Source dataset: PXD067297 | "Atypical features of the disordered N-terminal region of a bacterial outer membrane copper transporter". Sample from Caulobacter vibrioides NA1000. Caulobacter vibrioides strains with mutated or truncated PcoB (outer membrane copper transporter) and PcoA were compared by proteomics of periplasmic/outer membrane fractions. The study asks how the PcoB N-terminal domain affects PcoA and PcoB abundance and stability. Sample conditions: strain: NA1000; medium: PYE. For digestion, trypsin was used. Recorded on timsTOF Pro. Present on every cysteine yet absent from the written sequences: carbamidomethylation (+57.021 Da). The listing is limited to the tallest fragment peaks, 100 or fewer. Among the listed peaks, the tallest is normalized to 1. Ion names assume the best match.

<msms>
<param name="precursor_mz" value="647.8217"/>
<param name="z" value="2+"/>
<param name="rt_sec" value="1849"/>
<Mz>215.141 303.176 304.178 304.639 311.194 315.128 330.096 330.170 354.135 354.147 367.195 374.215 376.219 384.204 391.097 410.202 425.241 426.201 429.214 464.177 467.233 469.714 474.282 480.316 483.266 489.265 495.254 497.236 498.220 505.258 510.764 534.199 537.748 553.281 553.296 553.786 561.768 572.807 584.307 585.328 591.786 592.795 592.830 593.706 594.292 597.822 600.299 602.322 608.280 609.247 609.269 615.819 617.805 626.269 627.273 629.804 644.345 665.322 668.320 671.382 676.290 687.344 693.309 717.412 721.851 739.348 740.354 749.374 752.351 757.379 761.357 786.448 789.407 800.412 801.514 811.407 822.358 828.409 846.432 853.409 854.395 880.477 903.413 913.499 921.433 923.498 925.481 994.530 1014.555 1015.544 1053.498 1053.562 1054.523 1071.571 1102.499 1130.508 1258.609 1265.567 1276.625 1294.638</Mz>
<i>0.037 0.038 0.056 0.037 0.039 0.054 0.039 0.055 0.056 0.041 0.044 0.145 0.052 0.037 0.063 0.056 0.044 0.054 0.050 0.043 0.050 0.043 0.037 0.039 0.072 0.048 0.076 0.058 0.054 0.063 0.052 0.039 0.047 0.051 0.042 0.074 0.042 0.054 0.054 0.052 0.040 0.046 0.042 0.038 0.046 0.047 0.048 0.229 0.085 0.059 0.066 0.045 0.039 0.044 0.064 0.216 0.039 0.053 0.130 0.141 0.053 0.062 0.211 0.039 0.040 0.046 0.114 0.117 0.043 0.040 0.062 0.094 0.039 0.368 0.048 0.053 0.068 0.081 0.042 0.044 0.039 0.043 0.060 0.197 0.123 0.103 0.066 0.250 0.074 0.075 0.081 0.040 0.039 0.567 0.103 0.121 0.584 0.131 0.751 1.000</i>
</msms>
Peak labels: no ion series assigned
Candidate sequences: none found
Observed mass: 1293.629 Da